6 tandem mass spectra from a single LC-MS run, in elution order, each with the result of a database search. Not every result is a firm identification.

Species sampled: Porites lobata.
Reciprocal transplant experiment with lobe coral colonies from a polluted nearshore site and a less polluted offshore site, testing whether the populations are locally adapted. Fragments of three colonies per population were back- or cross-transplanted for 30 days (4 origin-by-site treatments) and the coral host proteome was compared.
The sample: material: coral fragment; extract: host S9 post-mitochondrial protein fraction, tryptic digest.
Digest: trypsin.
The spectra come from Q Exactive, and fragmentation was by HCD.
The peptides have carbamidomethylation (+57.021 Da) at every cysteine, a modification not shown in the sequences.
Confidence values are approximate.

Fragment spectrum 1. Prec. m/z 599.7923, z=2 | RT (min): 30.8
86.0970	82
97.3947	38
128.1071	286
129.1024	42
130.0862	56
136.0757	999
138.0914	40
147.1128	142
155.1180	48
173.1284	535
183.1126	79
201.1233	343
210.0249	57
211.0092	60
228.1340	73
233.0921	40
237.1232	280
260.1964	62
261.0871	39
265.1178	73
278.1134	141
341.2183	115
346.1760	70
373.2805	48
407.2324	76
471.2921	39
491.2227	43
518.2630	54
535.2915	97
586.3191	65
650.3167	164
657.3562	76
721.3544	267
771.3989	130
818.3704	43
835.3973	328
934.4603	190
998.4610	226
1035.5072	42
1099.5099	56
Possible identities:
1. VTYNAN(+0.98)QM(+15.99)IK, 0.98
Precursor mass error: +0.1 ppm | Share of listed intensity explained: 85% | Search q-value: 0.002
Fragment annotation: 136.0757 -> immonium Y; 173.1284 -> a2; 201.1233 -> b2; 835.3973 -> y7; 237.1232 -> TY-CO internal; 721.3544 -> y6; 998.4610 -> y8; 934.4603 -> y8-CH4SO; 650.3167 -> y5; 147.1128 -> y1; 278.1134 -> YN internal; 771.3989 -> y7-CH4SO; 535.2915 -> y4; 86.0970 -> immonium L/I; 183.1126 -> b2-H2O; 407.2324 -> y3; 657.3562 -> y6-CH4SO; 265.1178 -> TY internal; 346.1760 -> b3-H2O; 586.3191 -> y5-CH4SO; 260.1964 -> y2; 130.0862 -> y1-NH3; 1099.5099 -> y9; 518.2630 -> y4-NH3; 818.3704 -> y7-NH3; 491.2227 -> y8-NH3 2+; 1035.5072 -> y9-CH4SO; 129.1024 -> y1-H2O; 471.2921 -> y4-CH4SO

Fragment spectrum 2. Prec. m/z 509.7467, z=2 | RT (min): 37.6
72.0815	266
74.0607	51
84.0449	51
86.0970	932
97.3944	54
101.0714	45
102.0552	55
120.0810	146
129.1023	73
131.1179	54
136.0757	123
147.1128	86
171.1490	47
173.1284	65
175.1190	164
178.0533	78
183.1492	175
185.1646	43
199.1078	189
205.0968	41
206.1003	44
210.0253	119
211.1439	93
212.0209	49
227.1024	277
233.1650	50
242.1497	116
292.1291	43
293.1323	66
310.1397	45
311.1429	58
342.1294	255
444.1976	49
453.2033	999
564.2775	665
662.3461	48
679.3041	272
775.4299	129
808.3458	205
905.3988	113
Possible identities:
1. LPEDPYER, 0.99
Precursor mass error: +2.1 ppm | Share of listed intensity explained: 72% | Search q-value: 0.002
Fragment annotation: 453.2033 -> y7 2+; 86.0970 -> immonium L/I; 564.2775 -> y4; 227.1024 -> PE internal; 679.3041 -> y5; 342.1294 -> PED internal; 808.3458 -> y6; 199.1078 -> PE-CO internal; 183.1492 -> a2; 175.1190 -> y1; 136.0757 -> immonium Y; 905.3988 -> y7; 211.1439 -> b2; 102.0552 -> immonium E; 84.0449 -> immonium E-H2O; 444.1976 -> y7-H2O 2+

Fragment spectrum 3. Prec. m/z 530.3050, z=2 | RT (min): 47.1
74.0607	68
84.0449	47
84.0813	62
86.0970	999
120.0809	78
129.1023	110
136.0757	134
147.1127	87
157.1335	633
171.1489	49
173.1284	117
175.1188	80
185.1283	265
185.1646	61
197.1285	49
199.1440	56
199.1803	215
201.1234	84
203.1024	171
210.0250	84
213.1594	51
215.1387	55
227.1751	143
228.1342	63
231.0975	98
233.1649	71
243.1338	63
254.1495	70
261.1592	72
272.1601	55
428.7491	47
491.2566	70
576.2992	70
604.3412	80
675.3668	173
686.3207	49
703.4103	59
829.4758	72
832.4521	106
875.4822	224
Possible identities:
1. ALSLVNSVEK, 0.99
Precursor mass error: -1.6 ppm | Share of listed intensity explained: 60% | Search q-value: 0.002
Fragment annotation: 86.0970 -> immonium L/I; 157.1335 -> a2; 185.1283 -> b2; 875.4822 -> y8; 675.3668 -> y6; 173.1284 -> LS-CO internal; 129.1023 -> y1-H2O; 147.1127 -> y1; 201.1234 -> LS internal; 576.2992 -> y5; 254.1495 -> b3-H2O; 84.0813 -> immonium K-NH3; 185.1646 -> LV-CO internal; 272.1601 -> b3; 213.1594 -> LV internal; 84.0449 -> immonium E-H2O

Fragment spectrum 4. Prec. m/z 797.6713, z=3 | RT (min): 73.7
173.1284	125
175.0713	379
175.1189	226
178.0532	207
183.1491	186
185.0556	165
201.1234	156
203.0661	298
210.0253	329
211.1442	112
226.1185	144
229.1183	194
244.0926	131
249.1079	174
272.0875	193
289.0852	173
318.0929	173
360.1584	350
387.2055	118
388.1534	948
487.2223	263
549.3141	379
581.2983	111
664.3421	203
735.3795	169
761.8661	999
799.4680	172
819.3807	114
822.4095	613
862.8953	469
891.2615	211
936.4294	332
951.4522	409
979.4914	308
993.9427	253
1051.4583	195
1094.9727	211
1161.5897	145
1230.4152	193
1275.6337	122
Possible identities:
1. DSSDDFSDPQGGPLESADNFLR, carrying a sodium ion in place of a proton (+21.982 Da) at an undetermined site, 0.90
Fragment annotation: 822.4095 -> y7; 862.8953 -> y16 2+; 951.4522 -> y8; 175.0713 -> a2; 549.3141 -> y4; 936.4294 -> y17 2+; 203.0661 -> b2; 993.9427 -> y18 2+; 175.1189 -> y1; 891.2615 -> b8; 1094.9727 -> y20 2+; 664.3421 -> y5; 1051.4583 -> y19 2+; 1230.4152 -> b12; 272.0875 -> b3-H2O; 183.1491 -> PL-CO internal; 318.0929 -> SDD internal; 735.3795 -> y6; 185.0556 -> b2-H2O; 1161.5897 -> y10; 226.1185 -> PQ internal; 1275.6337 -> y12; 819.3807 -> y15 2+; 211.1442 -> PL internal; 581.2983 -> y10 2+

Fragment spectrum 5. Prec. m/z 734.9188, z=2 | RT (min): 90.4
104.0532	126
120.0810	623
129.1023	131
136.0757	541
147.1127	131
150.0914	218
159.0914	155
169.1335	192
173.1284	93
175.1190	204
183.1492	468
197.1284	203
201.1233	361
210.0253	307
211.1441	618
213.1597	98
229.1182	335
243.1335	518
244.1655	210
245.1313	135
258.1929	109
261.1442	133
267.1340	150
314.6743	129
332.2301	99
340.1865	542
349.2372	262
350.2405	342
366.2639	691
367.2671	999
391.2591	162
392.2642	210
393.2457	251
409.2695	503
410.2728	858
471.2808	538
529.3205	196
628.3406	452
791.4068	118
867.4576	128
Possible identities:
1. QTIDLGVGTIPLEI, 0.60
Fragment annotation: 471.2808 -> y4; 243.1335 -> y2-H2O; 628.3406 -> b6; 261.1442 -> y2; 867.4576 -> b9-H2O

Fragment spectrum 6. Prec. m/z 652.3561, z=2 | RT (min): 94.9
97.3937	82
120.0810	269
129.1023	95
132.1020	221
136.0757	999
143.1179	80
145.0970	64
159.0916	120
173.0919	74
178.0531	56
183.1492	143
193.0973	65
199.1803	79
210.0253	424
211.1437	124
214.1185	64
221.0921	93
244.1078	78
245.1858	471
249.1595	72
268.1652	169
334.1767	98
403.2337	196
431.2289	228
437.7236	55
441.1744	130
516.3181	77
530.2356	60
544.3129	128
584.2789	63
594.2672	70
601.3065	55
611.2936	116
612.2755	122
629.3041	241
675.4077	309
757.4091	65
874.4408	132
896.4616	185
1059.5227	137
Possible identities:
1. TAGWNVPIGYLL, 0.99
Precursor mass error: +0.3 ppm | Share of listed intensity explained: 69% | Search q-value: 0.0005
Fragment annotation: 136.0757 -> immonium Y; 245.1858 -> y2; 675.4077 -> y6; 629.3041 -> b6; 431.2289 -> PIGY internal; 132.1020 -> y1; 896.4616 -> b9; 268.1652 -> PIG internal; 183.1492 -> PI-CO internal; 1059.5227 -> b10; 544.3129 -> PIGYL internal; 211.1437 -> PI internal; 612.2755 -> b6-NH3; 159.0916 -> immonium W; 611.2936 -> b6-H2O; 334.1767 -> IGY internal; 221.0921 -> GY internal; 244.1078 -> GW internal; 173.0919 -> b2; 193.0973 -> GY-CO internal; 145.0970 -> a2; 214.1185 -> NV internal; 530.2356 -> b5; 601.3065 -> a6